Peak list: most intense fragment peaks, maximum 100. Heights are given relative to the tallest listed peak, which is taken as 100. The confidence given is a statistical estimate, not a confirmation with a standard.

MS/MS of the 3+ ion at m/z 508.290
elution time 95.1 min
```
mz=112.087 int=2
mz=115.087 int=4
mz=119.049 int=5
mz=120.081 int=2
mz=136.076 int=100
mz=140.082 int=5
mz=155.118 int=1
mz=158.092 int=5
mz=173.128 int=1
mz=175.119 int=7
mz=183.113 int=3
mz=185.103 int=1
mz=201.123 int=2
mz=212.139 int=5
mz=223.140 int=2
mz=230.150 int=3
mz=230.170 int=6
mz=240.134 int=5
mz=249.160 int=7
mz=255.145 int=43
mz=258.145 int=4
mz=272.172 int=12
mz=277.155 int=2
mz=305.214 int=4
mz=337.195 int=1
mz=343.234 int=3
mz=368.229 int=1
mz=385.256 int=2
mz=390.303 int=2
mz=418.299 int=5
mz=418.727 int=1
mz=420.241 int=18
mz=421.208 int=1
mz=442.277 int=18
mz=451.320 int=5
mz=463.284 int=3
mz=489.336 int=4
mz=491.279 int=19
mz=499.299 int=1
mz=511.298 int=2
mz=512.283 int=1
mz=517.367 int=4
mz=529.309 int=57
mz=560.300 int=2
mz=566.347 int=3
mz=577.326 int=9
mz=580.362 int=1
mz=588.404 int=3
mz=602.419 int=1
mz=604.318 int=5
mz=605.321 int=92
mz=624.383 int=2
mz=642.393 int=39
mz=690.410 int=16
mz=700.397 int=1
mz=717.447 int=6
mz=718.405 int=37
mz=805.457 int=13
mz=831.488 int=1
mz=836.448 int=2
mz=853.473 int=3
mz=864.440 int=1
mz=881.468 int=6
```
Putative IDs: {"[+304.2071]-DANLYISGLPR": 0.99}
Modified residues: a TMTpro tag on the N-terminus
Monoisotopic mass: 1521.8476 Da
Explained intensity: 86%
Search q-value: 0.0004
Protein match: ELAV-like protein 1 (ELAVL1, Q15717)
Observed mass: 1521.848 Da
Order not shown by the fragments: none
Explained peaks: 112.087 -> immonium R-NH3, 136.076 -> immonium Y, 158.092 -> y1-NH3, 173.128 -> internal IS-CO, 175.119 -> y1, 183.113 -> internal IS-H2O, 201.123 -> internal IS, 240.134 -> internal ISG-H2O, 249.160 -> internal LY-CO, 255.145 -> y2-NH3, 258.145 -> internal ISG, 272.172 -> y2, 277.155 -> internal LY, 305.214 -> whole tag, 368.229 -> y3-NH3, 385.256 -> y3, 420.241 -> b1, 421.208 -> internal YISG, 442.277 -> y4, 463.284 -> a2, 491.279 -> b2, 511.298 -> y5-H2O, 512.283 -> y5-NH3, 529.309 -> y5, 577.326 -> a3, 605.321 -> b3, 624.383 -> y6-H2O, 642.393 -> y6, 690.410 -> a4, 700.397 -> b4-H2O, 718.405 -> b4, 805.457 -> y7, 853.473 -> a5, 864.440 -> b5-NH3, 881.468 -> b5

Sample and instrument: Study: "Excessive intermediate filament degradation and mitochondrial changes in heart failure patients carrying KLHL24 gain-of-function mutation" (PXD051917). The sample was sourced from Homo sapiens. Cleaved with trypsin. Acquisition details: instrument Orbitrap Exploris 480, fragmentation HCD.